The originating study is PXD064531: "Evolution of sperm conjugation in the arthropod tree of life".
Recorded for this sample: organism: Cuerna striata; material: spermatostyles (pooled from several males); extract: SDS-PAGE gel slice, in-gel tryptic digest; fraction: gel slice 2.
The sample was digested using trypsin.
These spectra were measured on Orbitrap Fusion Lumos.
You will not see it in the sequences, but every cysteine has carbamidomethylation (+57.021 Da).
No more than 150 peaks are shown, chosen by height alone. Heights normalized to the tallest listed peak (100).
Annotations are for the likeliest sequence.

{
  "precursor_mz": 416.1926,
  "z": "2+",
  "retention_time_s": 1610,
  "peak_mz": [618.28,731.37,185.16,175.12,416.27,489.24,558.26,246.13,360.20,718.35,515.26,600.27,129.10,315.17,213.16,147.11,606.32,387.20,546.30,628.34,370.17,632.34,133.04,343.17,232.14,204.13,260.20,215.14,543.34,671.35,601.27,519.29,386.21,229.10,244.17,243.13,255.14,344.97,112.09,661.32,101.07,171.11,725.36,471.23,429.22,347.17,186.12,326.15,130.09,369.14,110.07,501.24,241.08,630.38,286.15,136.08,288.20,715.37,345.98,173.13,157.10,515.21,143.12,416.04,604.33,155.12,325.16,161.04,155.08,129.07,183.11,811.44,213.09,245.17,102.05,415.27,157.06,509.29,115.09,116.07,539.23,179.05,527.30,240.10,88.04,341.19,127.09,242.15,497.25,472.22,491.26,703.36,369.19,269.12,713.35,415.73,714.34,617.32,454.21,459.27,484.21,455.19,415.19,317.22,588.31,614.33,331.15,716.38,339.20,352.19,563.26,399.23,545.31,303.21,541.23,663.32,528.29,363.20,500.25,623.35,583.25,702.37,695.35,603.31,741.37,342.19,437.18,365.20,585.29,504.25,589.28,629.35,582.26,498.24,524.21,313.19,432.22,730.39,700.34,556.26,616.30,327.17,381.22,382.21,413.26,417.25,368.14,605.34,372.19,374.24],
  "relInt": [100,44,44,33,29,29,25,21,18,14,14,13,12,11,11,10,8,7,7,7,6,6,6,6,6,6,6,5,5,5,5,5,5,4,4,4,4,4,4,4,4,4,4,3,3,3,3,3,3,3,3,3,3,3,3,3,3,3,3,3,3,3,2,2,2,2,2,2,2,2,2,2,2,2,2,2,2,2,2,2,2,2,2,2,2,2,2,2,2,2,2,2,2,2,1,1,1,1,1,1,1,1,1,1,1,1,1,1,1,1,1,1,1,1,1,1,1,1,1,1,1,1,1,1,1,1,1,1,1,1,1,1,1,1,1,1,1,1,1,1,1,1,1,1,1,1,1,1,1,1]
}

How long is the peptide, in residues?
7 residues long.

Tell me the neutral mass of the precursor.
From (m/z − 1.00728) × 2 we get 830.371 Da.

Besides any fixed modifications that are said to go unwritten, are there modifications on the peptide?
No, there is none to report.

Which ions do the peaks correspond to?
88.04 [imm(D)] | 112.09 [imm(R-NH3)] | 133.04 [a1] | 175.12 [y1] | 246.13 [a2] | 331.15 [b3] | 369.19 [y3-H2O] | 370.17 [y3-NH3] | 387.20 [y3] | 484.21 [y4-NH3] | 501.24 [y4] | 558.26 [y5] | 671.35 [y6]

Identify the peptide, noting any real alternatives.
* CLGNPDR | high

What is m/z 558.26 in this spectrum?
The ion at m/z 558.26 is y5, corresponding to the last 5 residues (GNPDR), charge 1+.

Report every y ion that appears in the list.
y1, y3, y4, y5 and y6.

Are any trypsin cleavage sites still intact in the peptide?
Zero.